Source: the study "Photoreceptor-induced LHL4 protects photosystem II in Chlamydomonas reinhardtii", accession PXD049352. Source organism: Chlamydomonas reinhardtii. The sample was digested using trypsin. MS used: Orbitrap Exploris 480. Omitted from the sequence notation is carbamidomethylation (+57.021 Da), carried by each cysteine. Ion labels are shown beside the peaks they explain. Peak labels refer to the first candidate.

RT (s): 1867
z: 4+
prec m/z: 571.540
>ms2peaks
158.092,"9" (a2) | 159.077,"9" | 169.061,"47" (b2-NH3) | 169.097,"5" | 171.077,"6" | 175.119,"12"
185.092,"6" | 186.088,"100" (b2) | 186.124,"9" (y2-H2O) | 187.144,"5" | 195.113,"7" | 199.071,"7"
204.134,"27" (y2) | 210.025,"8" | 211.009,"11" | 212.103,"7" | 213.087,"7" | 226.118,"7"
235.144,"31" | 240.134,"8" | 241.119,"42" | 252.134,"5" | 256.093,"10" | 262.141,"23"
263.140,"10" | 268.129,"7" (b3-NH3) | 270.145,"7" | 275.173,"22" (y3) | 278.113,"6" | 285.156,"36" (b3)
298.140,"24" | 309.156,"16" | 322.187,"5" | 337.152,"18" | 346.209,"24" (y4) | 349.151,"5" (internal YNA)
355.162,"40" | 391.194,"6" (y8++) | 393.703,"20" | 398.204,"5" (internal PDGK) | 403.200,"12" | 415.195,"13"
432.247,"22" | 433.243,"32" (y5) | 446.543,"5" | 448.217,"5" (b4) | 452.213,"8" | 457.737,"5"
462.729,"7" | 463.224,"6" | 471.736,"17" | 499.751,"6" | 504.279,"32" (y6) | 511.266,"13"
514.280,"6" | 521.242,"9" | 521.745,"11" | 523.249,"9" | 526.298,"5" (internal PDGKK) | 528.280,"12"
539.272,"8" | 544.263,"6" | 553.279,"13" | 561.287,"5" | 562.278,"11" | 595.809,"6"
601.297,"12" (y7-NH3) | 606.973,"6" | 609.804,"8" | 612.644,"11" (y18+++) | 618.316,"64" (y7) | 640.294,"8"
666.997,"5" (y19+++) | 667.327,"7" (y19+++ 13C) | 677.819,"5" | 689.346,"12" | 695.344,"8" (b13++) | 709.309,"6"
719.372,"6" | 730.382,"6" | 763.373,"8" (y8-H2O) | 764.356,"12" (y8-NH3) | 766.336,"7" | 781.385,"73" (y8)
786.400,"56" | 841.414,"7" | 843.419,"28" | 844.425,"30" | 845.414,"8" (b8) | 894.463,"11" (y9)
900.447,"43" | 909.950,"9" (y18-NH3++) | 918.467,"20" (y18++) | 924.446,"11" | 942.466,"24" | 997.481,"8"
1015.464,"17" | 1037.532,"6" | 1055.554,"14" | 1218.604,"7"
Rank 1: GQVYPDGKKSNNTIYNASAAGK - very strong
Modified residues: none
Calculated mass: 2282.1291 Da
Share of listed intensity explained: 41%
Bonds covered: 12 of 21
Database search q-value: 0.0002